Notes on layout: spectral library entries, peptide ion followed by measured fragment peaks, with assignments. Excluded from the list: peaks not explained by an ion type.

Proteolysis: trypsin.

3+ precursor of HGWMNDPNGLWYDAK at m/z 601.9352
mass=110.071, height=36 imm. H
mass=129.101, height=73 y1-H2O
mass=136.075, height=12 imm. Y
mass=147.112, height=31 y1
mass=159.090, height=51 imm. W
mass=195.088, height=30 b2
mass=269.124, height=8 int PNG
mass=333.181, height=22 y3
mass=363.155, height=10 b3-H2O
mass=381.172, height=38 b3
mass=465.178, height=15 int WYD
mass=496.241, height=42 y4
mass=512.209, height=28 b4
mass=626.249, height=29 b5
mass=682.319, height=74 y5
mass=741.276, height=100 b6
mass=852.425, height=32 y7
mass=966.467, height=20 y8
mass=1009.397, height=14 b9
mass=1063.534, height=9 y9
Estimated confidence: very strong, 99%

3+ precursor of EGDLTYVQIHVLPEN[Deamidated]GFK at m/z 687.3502
mass=110.071, height=18 imm. H
mass=120.081, height=29 imm. F
mass=129.101, height=47 y1-H2O
mass=136.076, height=43 imm. Y
mass=147.110, height=24 y1
mass=169.061, height=16 b2-H2O
mass=197.128, height=7 int LT-H2O
mass=215.139, height=9 int LT
mass=228.135, height=11 int VQ
mass=237.123, height=17 int TY-CO
mass=265.119, height=19 int TY
mass=302.099, height=23 b3
mass=351.205, height=28 y3
mass=391.199, height=23 int YVQ
mass=466.231, height=32 y4
mass=498.219, height=22 b5-H2O
mass=674.309, height=11 y6-H2O
mass=692.325, height=100 y6
mass=805.410, height=62 y7
mass=904.475, height=41 y8
mass=1023.529, height=10 y9-H2O
mass=1041.535, height=71 y9
mass=1154.620, height=23 y10
mass=1282.679, height=11 y11
mass=1544.811, height=52 y13
mass=1645.861, height=50 y14
Estimated confidence: very strong, 99%

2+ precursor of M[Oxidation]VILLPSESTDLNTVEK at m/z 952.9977
mass=129.102, height=21 y1-H2O
mass=219.116, height=15 a2
mass=227.175, height=4 int IL
mass=247.111, height=20 b2
mass=332.199, height=6 a3
mass=360.196, height=51 b3
mass=409.282, height=5 b4-CH4SO
mass=428.254, height=2 int LNTV
mass=445.282, height=6 a4
mass=473.280, height=29 b4
mass=558.369, height=4 a5
mass=586.363, height=5 b5
mass=590.316, height=4 y5
mass=617.240, height=4 int PSESTD
mass=703.402, height=6 y6
mass=818.418, height=3 y7
mass=919.479, height=3 y8
mass=1006.502, height=6 y9
mass=1135.543, height=3 y10
mass=1222.579, height=4 y11
mass=1301.614, height=9 y12-H2O
mass=1319.632, height=100 y12
mass=1432.719, height=14 y13
mass=1545.802, height=9 y14
Estimated confidence: very strong, 99%

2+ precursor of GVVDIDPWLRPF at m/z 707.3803
mass=120.081, height=6 imm. F
mass=129.102, height=23 a2
mass=157.099, height=15 b2
mass=159.091, height=22 imm. W
mass=256.167, height=5 b3
mass=371.194, height=10 b4
mass=419.241, height=5 y3
mass=532.321, height=4 y4
mass=718.405, height=4 y5
mass=815.457, height=100 y6
mass=930.483, height=22 y7
mass=1043.572, height=8 y8
mass=1151.626, height=3 b10
mass=1158.596, height=19 y9
mass=1257.662, height=5 y10
Estimated confidence: very strong, 99%